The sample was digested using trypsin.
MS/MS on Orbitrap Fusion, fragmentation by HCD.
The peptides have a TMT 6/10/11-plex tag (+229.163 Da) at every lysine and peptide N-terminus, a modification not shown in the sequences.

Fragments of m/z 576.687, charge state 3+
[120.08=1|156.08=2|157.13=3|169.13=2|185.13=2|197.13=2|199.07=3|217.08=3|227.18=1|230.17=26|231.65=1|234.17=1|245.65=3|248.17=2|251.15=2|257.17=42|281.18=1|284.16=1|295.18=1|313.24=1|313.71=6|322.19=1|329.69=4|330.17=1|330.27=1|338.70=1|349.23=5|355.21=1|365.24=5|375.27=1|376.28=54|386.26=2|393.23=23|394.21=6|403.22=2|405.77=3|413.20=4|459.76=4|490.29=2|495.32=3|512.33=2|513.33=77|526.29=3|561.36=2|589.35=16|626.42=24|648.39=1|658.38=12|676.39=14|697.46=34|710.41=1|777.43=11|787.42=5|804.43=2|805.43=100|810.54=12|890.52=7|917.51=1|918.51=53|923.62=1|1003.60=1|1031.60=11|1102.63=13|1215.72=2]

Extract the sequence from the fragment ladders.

Charge 3+ and m/z 576.687 put the neutral mass of the precursor at 1727.039 Da.

y series | from C-terminus | start H2O + H+ (19.018):
y1 376.28: +357.26 = K(+229.16)
y2 513.33: +137.05 = H
y3 626.42: +113.09 = L/I
y4 697.46: +71.04 = A
y5 810.54: +113.08 = L/I
y6 923.62: +113.08 = L/I
MH+ - last y ion: 804.43 = a gap that this step does not resolve

b series, reading in from the N-terminus, initial value a proton (1.007):
b1 393.23: +392.22 = Y with the terminal +229.16
b2 490.29: +97.06 = P
b3 589.35: +99.06 = V
b4 676.39: +87.04 = S
b5 805.43: +129.04 = E
b6 918.51: +113.08 = L/I
b7 1031.60: +113.09 = L/I
b8 1102.63: +71.03 = A
b9 1215.72: +113.09 = L/I
From the final b ion to the full peptide (MH+, water subtracted): 494.32 = possibly H + K(+229.16)

The peptide comes out as YPVSEIIAIHK, calculated mass 1727.039 Da. The masses do not tell L from I, so that choice is not read from the ladders.

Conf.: high
Assigned peaks: 157.13 (int IA-CO); 169.13 (int PV-CO); 185.13 (int IA); 197.13 (int PV); 199.07 (int SE-H2O); 217.08 (int SE); 227.18 (int II); 230.17 (whole tag); 251.15 (int IH); 257.17 (y2^2); 284.16 (int PVS); 313.71 (y3^2); 322.19 (int AIH); 330.17 (int SEI); 349.23 (y4^2); 365.24 (a1); 376.28 (y1); 393.23 (b1); 405.77 (y5^2); 413.20 (int PVSE); 490.29 (b2); 495.32 (y2-H2O); 513.33 (y2); 526.29 (int PVSEI); 561.36 (a3); 589.35 (b3); 626.42 (y3); 648.39 (a4); 658.38 (b4-H2O); 676.39 (b4); 697.46 (y4); 777.43 (a5); 787.42 (b5-H2O); 805.43 (b5); 810.54 (y5); 890.52 (a6); 918.51 (b6); 923.62 (y6); 1003.60 (a7); 1031.60 (b7); 1102.63 (b8); 1215.72 (b9)